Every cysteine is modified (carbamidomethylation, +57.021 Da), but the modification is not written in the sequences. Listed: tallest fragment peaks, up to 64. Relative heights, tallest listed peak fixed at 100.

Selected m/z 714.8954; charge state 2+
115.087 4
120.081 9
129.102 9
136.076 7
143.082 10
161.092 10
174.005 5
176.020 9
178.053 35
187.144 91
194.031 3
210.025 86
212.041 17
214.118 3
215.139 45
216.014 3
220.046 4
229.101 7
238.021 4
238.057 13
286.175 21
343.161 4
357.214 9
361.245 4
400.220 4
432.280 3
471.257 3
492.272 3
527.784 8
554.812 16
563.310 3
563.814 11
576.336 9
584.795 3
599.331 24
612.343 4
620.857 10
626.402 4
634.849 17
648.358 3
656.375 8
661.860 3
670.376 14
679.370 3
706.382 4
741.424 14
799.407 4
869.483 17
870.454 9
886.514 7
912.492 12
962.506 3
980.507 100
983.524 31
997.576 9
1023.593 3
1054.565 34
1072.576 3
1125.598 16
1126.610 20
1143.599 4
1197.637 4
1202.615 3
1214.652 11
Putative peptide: TLAAIRDQKEAAAA
Conf.: confident, 99%
Not ruled out: -
Monoisotopic mass: 1427.7732 Da
Share of listed intensity explained: 49%
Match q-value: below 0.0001
Protein match: Large ribosomal subunit protein uL10 (rplJ, Q9HWC7)
Protein positions: 153-166
Interpreted peaks: 143.082 = y2-H2O, 161.092 = y2, 187.144 = a2, 214.118 = y3-H2O, 215.139 = b2, 286.175 = b3, 343.161 = EAAA internal, 357.214 = b4, 400.220 = KEAA internal, 527.784 = y10-H2O++, 554.812 = b10-H2O++, 563.310 = y11-H2O++, 563.814 = b10++, 599.331 = b11++, 626.402 = b6, 634.849 = b12++, 661.860 = b13-NH3++, 670.376 = b13++, 706.382 = precursor-NH3++, 741.424 = b7, 869.483 = b8, 997.576 = b9, 1054.565 = y10-H2O, 1072.576 = y10, 1125.598 = y11-H2O, 1126.610 = b10, 1143.599 = y11, 1214.652 = y12

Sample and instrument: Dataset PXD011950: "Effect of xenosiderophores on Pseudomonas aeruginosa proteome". The biological material was derived from Pseudomonas aeruginosa PAO1. Conditions of this sample: strain: PAO1; material: cell lysate; medium: iron-starvation medium. Proteins were digested with trypsin. Measurements were performed with Q Exactive as the instrument.